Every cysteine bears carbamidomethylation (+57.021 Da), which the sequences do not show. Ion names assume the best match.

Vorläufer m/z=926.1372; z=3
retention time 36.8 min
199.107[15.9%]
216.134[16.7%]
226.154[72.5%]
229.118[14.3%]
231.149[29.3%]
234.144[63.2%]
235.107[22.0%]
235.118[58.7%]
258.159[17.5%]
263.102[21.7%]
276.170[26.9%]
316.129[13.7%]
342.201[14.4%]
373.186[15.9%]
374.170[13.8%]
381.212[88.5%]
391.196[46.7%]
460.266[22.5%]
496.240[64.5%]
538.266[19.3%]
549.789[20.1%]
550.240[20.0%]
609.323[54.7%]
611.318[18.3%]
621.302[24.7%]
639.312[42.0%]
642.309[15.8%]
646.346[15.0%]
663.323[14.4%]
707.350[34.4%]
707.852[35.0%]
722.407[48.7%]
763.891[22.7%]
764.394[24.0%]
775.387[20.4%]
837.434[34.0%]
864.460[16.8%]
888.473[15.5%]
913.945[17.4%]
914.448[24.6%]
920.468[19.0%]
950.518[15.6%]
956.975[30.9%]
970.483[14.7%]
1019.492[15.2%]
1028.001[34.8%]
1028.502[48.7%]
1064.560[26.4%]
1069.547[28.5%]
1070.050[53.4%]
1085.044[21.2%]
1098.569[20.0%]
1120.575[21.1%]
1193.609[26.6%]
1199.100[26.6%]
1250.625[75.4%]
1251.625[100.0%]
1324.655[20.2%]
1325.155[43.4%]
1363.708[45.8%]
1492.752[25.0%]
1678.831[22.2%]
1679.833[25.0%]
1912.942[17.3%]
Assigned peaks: 234.14 = y2 +SK; 381.21 = y3 +F; 496.24 = y4 +D; 609.32 = y5 +L; 722.41 = y6 +I; 837.43 = y7 +D; 950.52 = y8 +L; 1064.56 = y9 +N; 1193.61 = y10 +E; 1250.63 = y11 +G; 1363.71 = y12 +I; 1492.75 = y13 +E; 1678.83 = y14 +W; 1912.94 = y16 +PH; 956.98 = y16 2+; 1069.55 = y18 2+ +PK; 1324.66 = y22 2+; 276.17 = b2 +KF; 391.20 = b3 +D; 538.27 = b4 +F; 639.31 = b5 +T; 864.46 = b7 +PK; 1098.57 = b9 +PH; 549.79 = b9 2+; 707.35 = b11 2+ +WE; 763.89 = b12 2+ +I; 913.95 = b15 2+ +GEN; 970.48 = b16 2+ +L; 1028.00 = b17 2+ +D; 216.13 = y2-H2O; 258.16 = b2-H2O; 373.19 = b3-H2O; 374.17 = b3-NH3; 621.30 = b5-H2O; 1019.49 = b17-NH3 2+; 611.32 = a5; 920.47 = p-NH3 3+; 199.11 = int(TP); 226.15 = int(PK); 229.12 = int(LD); 235.11 = int(FS); 235.12 = int(PH); 263.10 = int(FD); 316.13 = int(WE); 342.20 = int(LDI); 460.27 = int(PKPH); 550.24 = int(PHWE); 646.35 = int(PKPHW); 663.32 = int(PHWEI); 775.39 = int(PKPHWE); 707.85 = b11 2+ isotope; 764.39 = b12 2+ isotope; 914.45 = b15 2+ isotope; 1028.50 = b17 2+ isotope; 1070.05 = y18 2+ isotope; 1251.63 = y11 isotope; 1325.16 = y22 2+ isotope; 1679.83 = y14 isotope
Ranked matches:
#1 KFDFTPKPHWEIGENLDILDFSK, 99%
PTMs: none; Molecular formula: C131H190N30O37; Theoretical neutral mass: 2775.3908 Da; Precursor mass error: -0.4 ppm; Matched intensity: 93%; Cleavages seen: 19 of 22; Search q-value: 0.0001; Taxon: Acetivibrio thermocellus; Neutral mass: 2775.390 Da; Order not fixed by the main ion series: P6-K7, P8-H9, S22-K23

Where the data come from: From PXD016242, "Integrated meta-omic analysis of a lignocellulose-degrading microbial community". Sample conditions: organism: SEM1b microbial consortium (Ruminiclostridium thermocellum, Coprothermobacter proteolyticus, Methanothermobacter thermautotrophicus and others); material: cells from culture; medium: spruce cellulose medium; time: 18 h. Digestion enzyme: trypsin. How were the spectra acquired? On Q Exactive, using HCD.